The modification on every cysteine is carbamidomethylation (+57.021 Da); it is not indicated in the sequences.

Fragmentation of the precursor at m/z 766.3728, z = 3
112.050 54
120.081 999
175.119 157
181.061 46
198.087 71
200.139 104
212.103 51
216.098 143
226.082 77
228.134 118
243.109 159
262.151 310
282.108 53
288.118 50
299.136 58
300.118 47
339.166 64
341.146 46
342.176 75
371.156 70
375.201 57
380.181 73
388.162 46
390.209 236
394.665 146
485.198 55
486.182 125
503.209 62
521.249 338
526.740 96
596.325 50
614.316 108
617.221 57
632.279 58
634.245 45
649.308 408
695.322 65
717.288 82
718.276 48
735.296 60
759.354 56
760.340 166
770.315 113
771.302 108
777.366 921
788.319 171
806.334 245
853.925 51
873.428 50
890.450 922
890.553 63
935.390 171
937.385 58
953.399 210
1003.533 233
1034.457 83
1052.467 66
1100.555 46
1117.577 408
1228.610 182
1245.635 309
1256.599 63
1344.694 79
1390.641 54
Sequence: QSTADMTAFVQNLLQQMQSR
Match confidence: 99%
Molecular formula: C95H157N29O33S2 | Cleavages seen: 16 of 19 | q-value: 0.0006 | Residues whose order the peaks leave open: Q1-S2, T3-D5
Labelled peaks:
175.119  y1 +R
262.151  y2 +S
390.209  y3 +Q
521.249  y4 +M
649.308  y5 +Q
777.366  y6 +Q
890.450  y7 +L
1003.533  y8 +L
1117.577  y9 +N
1245.635  y10 +Q
1344.694  y11 +V
216.098  b2 +QS
503.209  b5 +TAD
634.245  b6 +M
735.296  b7 +T
806.334  b8 +A
953.399  b9 +F
1052.467  b10 +V
632.279  y5-NH3
759.354  y6-H2O
760.340  y6-NH3
380.181  y6-H2O++
873.428  y7-NH3
1100.555  y9-NH3
1228.610  y10-NH3
614.316  y10-H2O++
198.087  b2-H2O
299.136  b3-H2O
300.118  b3-NH3
371.156  b4-NH3
485.198  b5-H2O
486.182  b5-NH3
617.221  b6-NH3
717.288  b7-H2O
718.276  b7-NH3
788.319  b8-H2O
935.390  b9-H2O
1034.457  b10-H2O
200.139  int VQ-CO
228.134  int VQ
243.109  int QN
288.118  int TAD
342.176  int VQN
375.201  int FVQ
388.162  int QQM
120.081  imm(F)

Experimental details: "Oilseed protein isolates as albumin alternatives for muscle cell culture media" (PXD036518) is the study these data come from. Experimental condition: organism: Brassica napus; material: rapeseed protein isolate; extract: alkaline extraction, acid precipitation, soluble at pH 7.2, ultrafiltration 3 kDa. Enzyme used for proteolysis: trypsin. Peptides were fragmented with HCD and the spectra were recorded on Orbitrap Exploris 480.